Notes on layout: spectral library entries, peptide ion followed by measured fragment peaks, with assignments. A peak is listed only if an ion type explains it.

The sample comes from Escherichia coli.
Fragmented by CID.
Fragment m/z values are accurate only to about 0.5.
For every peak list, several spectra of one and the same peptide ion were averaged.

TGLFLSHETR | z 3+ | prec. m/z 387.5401
159.0 5 b2
175.1 2 y1
254.2 3 b3-H2O
272.0 9 b3 or y4++
276.3 6 y2
315.3 8 y5++
405.4 4 y3
445.4 94 y7++
501.9 100 y8++
530.3 71 y9++
542.2 3 y4
543.2 1 y4 iso1
629.4 7 y5
630.5 2 y5 iso1
742.5 3 y6
ID confidence: confident

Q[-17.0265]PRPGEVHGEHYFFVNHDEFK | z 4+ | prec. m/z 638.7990
294.2 13 y2
501.3 11 b5-H2O
519.2 8 b5
555.8 11 b14+++
604.5 24 b11++
685.9 11 b12++
710.9 27 b18+++
742.1 11 y11++
747.3 10 b7
754.0 100 b19+++
759.5 19 b13++
789.4 8 y6
832.9 10 b14++
835.2 15 y13++
884.5 8 b8
ID confidence: confident

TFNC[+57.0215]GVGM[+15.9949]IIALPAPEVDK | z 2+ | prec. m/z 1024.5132
562.2 4 b5-H2O
587.3 28 y5
588.3 6 y5 iso1
658.3 4 y6
737.4 4 y7-H2O
755.4 100 y7
756.4 41 y7 iso1
868.5 38 y8
869.5 18 y8 iso1
900.7 9 y17++
939.5 49 y9
940.5 18 y9 iso1
979.4 8 b9-NH3
980.5 5 b9-NH3 iso1
996.5 6 b9
997.6 3 b9 iso1
1052.5 26 y10
1053.6 14 y10 iso1
1091.5 4 b10-H2O
1092.5 8 b10-NH3
1093.6 4 b10-NH3 iso1
1109.5 9 b10
1110.4 7 b10 iso1
1162.5 10 b11-H2O
1163.4 8 b11-H2O iso1
1165.5 9 y11
1166.5 6 y11 iso1
1180.5 14 b11
1181.4 7 b11 iso1
1275.5 17 b12-H2O
1276.5 19 b12-NH3
1277.5 12 b12-NH3 iso1
1293.5 35 b12
1294.5 22 b12 iso1
1312.6 4 y12
1313.7 4 y12 iso1
1369.6 24 y13
1370.6 25 y13 iso1
1461.6 7 b14
1462.6 7 b14 iso1
ID confidence: confident

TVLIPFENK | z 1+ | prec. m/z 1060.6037
616.2 10 y5-H2O
617.3 16 y5-NH3
618.4 2 y5-NH3 iso1
634.2 100 y5
747.3 11 y6
860.5 13 y7
861.5 5 y7 iso1
1042.4 10 p-H2O
1043.4 16 p-NH3
ID confidence: confident

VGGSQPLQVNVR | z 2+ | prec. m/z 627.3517
388.4 8 y3
411.3 7 b5-H2O
429.2 7 b5
430.3 2 b5 iso1
477.4 2 y8++
487.3 15 y4
488.3 2 y4 iso1
577.8 4 y11++
598.3 3 y5-NH3
639.4 2 b7
728.5 3 y6
729.5 1 y6 iso1
749.5 2 b8-H2O
767.4 5 b8
768.6 1 b8 iso1
825.5 100 y7
826.6 41 y7 iso1
866.6 3 b9
867.4 1 b9 iso1
953.6 4 y8
954.5 2 y8 iso1
ID confidence: confident